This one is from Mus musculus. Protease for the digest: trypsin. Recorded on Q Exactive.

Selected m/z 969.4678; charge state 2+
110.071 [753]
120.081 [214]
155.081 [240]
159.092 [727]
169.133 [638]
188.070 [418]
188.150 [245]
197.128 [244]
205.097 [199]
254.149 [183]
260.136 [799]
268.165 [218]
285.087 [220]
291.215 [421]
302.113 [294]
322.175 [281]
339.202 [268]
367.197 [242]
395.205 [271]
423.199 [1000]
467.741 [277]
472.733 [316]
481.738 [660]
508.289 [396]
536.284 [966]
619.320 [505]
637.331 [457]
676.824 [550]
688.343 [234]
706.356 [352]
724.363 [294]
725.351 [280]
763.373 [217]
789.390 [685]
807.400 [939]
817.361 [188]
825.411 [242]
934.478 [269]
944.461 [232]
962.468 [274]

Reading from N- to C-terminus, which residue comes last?
Tryptophan, i.e. W.

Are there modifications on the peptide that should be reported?
Yes. Mods: an iTRAQ 4-plex tag on the N-terminus.

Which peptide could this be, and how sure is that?
1. (itraq4)-DYITSTHFWGPVANW [high]

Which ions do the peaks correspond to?
ion	m/z
y1 +W	205.10
b1 +(itraq4)-D	260.14
b2 +Y	423.20
b3 +I	536.28
b4 +T	637.33
b5 +S	724.36
b6 +T	825.41
b7 +H	962.47
b7(2+)	481.74
b10(2+) +FWG	676.82
b11(2+) +P	725.35
y2-NH3	302.11
b4-H2O	619.32
b5-H2O	706.36
b6-H2O	807.40
b7-H2O	944.46
b7-H2O(2+)	472.73
a2	395.21
a3	508.29
a7	934.48
int GP	155.08
int PV-CO	169.13
int PV	197.13
int GPV	254.15
int PVA	268.17
H immonium	110.07
F immonium	120.08
W immonium	159.09

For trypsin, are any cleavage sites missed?
None present.

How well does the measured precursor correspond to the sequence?
-1.0 ppm, based on a calculated m/z of 969.4688.

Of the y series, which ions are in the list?
y1.

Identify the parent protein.
Mitochondrial pyruvate carrier (Gm4984, A0ABJ3HKL2), residues 22 to 36.